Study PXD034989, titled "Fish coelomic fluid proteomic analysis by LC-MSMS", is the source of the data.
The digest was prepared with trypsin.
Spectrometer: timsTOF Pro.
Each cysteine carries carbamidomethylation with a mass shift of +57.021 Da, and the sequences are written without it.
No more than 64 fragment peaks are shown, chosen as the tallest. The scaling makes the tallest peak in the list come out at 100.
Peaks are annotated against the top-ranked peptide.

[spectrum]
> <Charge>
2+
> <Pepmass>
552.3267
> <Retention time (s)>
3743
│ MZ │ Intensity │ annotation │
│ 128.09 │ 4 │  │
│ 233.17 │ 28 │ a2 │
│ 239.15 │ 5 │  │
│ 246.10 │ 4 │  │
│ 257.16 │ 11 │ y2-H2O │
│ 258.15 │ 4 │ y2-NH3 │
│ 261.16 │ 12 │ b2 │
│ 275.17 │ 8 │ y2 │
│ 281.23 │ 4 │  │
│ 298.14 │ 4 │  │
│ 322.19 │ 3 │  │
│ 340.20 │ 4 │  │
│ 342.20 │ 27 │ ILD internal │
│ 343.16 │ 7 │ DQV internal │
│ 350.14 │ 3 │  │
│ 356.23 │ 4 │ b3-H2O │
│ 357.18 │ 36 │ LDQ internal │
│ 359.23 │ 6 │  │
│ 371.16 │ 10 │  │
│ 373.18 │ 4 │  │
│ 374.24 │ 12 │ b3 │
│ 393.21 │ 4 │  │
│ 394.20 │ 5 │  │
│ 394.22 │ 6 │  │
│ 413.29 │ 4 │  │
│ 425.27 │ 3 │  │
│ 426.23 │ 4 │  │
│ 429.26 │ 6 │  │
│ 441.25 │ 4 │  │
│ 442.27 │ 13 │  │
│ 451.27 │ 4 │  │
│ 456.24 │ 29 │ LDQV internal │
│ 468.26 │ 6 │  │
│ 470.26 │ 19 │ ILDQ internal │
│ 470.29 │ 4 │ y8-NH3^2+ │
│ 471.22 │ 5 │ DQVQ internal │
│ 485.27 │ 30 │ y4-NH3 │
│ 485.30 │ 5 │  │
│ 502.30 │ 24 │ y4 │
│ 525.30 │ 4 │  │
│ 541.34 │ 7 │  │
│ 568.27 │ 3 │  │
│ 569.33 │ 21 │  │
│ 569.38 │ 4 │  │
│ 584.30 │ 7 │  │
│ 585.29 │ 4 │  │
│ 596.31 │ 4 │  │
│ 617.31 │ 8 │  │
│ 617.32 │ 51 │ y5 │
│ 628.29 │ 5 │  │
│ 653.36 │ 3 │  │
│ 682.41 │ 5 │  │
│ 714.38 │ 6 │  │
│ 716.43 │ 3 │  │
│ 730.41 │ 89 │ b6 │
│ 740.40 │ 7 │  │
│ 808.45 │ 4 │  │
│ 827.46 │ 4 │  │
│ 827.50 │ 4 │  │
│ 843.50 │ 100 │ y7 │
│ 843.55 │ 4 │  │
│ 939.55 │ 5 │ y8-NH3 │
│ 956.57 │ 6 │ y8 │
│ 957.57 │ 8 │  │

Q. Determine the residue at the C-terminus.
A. Lysine, symbol K.

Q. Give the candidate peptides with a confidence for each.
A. FLILDQVQK
ID confidence: 99%

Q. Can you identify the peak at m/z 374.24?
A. m/z 374.24 is due to b3, that is, the first 3 residues (FLI), charge 1+.

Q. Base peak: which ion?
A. Assignment for m/z 843.50: y7, i.e. the last 7 residues (ILDQVQK), charge 1+.

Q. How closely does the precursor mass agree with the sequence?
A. The m/z calculates to 552.3266, so the error is +0.2 ppm.

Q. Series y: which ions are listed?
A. y2, y4, y5, y7 and y8.